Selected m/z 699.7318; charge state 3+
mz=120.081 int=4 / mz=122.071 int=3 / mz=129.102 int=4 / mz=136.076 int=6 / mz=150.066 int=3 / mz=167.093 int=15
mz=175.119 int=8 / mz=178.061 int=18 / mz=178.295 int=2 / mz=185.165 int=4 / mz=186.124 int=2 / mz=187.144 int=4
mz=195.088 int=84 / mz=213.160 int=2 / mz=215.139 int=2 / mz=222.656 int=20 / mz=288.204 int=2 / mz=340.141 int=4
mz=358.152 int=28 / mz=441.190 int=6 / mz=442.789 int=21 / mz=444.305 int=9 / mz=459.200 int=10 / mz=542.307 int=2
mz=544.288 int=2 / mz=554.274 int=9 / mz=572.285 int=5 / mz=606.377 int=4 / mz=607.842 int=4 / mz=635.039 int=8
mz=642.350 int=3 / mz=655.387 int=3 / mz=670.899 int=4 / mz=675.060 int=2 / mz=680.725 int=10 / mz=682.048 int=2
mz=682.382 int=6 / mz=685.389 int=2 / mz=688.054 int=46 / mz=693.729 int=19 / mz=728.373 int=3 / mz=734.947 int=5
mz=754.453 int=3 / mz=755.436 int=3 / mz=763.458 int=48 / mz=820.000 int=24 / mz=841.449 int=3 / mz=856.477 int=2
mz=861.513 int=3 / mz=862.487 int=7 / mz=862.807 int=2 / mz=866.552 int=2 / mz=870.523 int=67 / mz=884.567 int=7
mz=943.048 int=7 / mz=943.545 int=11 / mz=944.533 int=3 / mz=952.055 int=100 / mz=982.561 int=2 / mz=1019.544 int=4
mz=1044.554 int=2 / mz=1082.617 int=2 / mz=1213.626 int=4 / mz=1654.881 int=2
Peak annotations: 952.06 [y16 2+] | 195.09 [b2] | 870.52 [y15 2+] | 763.46 [y13 2+] | 358.15 [b3] | 820.00 [y14 2+] | 442.79 [y7 2+] | 222.66 [y3 2+] | 693.73 [parent-H2O 3+] | 167.09 [a2] | 943.55 [y16-NH3 2+] | 459.20 [b4] | 680.73 [y17 3+] | 554.27 [b5-H2O] | 444.31 [y3] | 175.12 [y1] | 635.04 [y16 3+] | 943.05 [y16-H2O 2+] | 884.57 [y7] | 136.08 [immonium Y] | 441.19 [b4-H2O] | 734.95 [y12 2+] | 572.29 [b5] | 187.14 [internal TI-CO] | 606.38 [y10 2+] | 670.90 [y11 2+] | 185.17 [internal IV-CO] | 340.14 [b3-H2O] | 1213.63 [b11] | 861.51 [y15-H2O 2+] | 754.45 [y6-NH3] | 655.39 [y5-NH3] | 288.20 [y2] | 215.14 [internal TI] | 213.16 [internal IV] | 866.55 [y7-H2O] | 186.12 [internal GK] | 544.29 [a5] | 542.31 [y4-NH3] | 982.56 [y8-NH3]
Rank 1: GHYTIGKEIVDLVLDRIR
Assignment confidence: secure, 99%
Calculated mass: 2096.1742 Da | Bonds covered: 12 of 17 | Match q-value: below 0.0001 | Species: Mus musculus | Order taken from the database: I9-D11, L12-D15

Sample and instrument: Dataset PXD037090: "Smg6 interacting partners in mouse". Taxonomy: Mus musculus. Conditions of this sample: material: chromatoid body from testis; genotype: control (Smg6 floxed, Ngn3-Cre negative); extract: DDX4 immunoprecipitation (chromatoid body isolation). The proteins had been digested by trypsin. Fragmentation: HCD; instrument: LTQ Orbitrap Elite.